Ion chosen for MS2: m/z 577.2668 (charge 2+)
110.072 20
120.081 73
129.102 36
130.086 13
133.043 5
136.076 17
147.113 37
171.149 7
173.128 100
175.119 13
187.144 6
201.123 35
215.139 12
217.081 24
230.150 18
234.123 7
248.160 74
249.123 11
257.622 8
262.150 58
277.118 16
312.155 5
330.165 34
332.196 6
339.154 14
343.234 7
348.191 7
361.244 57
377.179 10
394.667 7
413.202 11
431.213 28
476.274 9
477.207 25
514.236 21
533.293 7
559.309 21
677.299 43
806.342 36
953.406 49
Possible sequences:
#1 SLFEYHDSR: 0.99
PTMs: none
Chemical formula: C51H72N14O17
Theoretical neutral mass: 1152.5200 Da
Mass error: -0.8 ppm
Explained intensity: 57%
From protein: Septin-14 (SEPTIN14, Q6ZU15)
Position in protein: 149-157
Order not fixed by the main ion series: S1-L2
Ions assigned:
110.072	imm H
120.081	imm F
136.076	imm Y
173.128	a2
175.119	y1
201.123	b2
249.123	int FE-CO
257.622	y4++
262.150	y2
277.118	int FE
339.154	y5++
348.191	b3
377.179	y3
394.667	y6-H2O++
477.207	y7++
514.236	y4
677.299	y5
806.342	y6
953.406	y7

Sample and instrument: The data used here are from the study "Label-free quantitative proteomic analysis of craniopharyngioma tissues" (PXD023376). Sample organism: Homo sapiens. Digestion: trypsin. Data were collected with HCD fragmentation on Q Exactive Plus.